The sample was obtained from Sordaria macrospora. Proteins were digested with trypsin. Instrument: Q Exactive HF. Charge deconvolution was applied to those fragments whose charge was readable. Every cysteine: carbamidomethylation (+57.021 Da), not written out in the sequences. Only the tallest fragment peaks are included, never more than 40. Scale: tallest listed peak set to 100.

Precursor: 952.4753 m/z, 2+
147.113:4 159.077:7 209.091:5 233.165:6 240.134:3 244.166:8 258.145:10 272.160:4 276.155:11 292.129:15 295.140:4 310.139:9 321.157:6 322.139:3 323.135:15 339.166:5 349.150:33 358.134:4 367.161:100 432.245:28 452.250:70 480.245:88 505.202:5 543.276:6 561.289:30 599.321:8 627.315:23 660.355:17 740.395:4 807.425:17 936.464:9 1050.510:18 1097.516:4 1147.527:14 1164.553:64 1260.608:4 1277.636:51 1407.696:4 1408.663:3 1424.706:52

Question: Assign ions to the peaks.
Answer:
147.113: y1 +K
276.155: y2 +E
432.245: y4 +GV
561.289: y5 +E
660.355: y6 +V
807.425: y7 +F
936.464: y8 +E
1050.510: y9 +N
1164.553: y10 +N
1277.636: y11 +I
1424.706: y12 +F
209.091: b2 +[Gln->pyro-Glu]-QP
310.139: b3 +T
367.161: b4 +G
480.245: b5 +L
627.315: b6 +F
740.395: b7 +I
258.145: y2-H2O
543.276: y5-H2O
1147.527: y10-NH3
1260.608: y11-NH3
292.129: b3-H2O
349.150: b4-H2O
339.166: a4
452.250: a5
599.321: a6
159.077: internal TG
272.160: internal TGL
358.134: internal NNE
505.202: internal NNEF

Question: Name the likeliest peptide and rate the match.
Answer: [Gln->pyro-Glu]-QPTGLFINNEFVEGVEK [99%]

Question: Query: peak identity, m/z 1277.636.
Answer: m/z 1277.636 represents y11, namely the last 11 residues (INNEFVEGVEK), charge 1+.